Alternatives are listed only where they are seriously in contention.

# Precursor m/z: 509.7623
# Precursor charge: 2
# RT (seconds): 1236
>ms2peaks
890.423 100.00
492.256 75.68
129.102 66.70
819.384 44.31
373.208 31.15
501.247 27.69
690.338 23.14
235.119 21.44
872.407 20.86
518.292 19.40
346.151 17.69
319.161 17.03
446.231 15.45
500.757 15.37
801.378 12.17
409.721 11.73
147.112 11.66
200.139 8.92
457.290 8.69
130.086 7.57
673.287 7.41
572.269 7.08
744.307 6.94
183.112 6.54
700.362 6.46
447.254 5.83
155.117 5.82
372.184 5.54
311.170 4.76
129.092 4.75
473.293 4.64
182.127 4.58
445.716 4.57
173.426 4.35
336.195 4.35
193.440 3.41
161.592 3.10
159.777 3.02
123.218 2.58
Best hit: KAEGDAKGDK
Match confidence: confident, 99%
Mods: none; Matched intensity: 64%; Protein match: Non-histone chromosomal protein HMG-17 (HMGN2, P05204); Residues: 5-14; Taxon: Homo sapiens
Ion assignments: 129.102 -> y1-H2O, 130.086 -> y1-NH3, 147.112 -> y1, 182.127 -> b2-H2O, 183.112 -> b2-NH3, 200.139 -> b2, 311.170 -> b3-H2O, 319.161 -> y3, 372.184 -> int(GDAK), 445.716 -> y9(2+), 447.254 -> y4, 500.757 -> p-H2O(2+), 501.247 -> p-NH3(2+), 518.292 -> y5, 572.269 -> b6, 690.338 -> y7, 700.362 -> b7, 801.378 -> y8-H2O, 819.384 -> y8, 872.407 -> b9, 890.423 -> y9

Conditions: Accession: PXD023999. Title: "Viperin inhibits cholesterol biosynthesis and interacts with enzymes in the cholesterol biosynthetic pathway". The sample originates from Homo sapiens. Sample conditions: strain: HEK293T; material: cells; genotype: 3x-FLAG-viperin overexpression; treatment: anti-FLAG pull-down; extract: anti-FLAG immunoprecipitation. The proteins underwent trypsin digestion. Acquisition details: instrument Orbitrap Fusion, fragmentation HCD.